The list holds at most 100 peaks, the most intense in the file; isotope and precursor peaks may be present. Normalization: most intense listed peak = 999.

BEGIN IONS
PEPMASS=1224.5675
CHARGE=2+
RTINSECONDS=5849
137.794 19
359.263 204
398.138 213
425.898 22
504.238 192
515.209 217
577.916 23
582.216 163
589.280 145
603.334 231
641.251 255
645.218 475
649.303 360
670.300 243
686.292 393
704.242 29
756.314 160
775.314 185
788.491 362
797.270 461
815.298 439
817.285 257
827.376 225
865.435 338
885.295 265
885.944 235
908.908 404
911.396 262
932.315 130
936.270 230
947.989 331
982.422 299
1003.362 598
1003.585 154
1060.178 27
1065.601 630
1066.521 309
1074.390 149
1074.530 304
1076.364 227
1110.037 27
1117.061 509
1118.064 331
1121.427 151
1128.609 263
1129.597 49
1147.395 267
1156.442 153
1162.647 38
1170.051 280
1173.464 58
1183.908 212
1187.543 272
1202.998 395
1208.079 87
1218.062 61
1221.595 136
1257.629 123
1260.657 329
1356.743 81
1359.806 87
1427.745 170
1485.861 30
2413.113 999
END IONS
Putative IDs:
  [Acetyl]-M[Oxidation]EPNDSTSTAVEEPDSLEVLVK, probability 60%
Observed mass: 2447.120 Da
Peak annotations:
1003.362,b(9)-H2O
645.218,b(5)
815.298,b(7)-H2O
1128.609,y(10)
398.138,b(3)-H2O
359.263,y(3)
1427.745,y(13)
1074.390,b(10)-H2O
1257.629,y(11)
1356.743,y(12)
1173.464,b(11)-H2O

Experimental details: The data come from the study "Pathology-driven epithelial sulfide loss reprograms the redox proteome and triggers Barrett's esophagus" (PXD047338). Sample from Homo sapiens. Recorded for this sample: material: esophageal biopsy. The digest was prepared with trypsin. Data were collected on timsTOF Pro 2.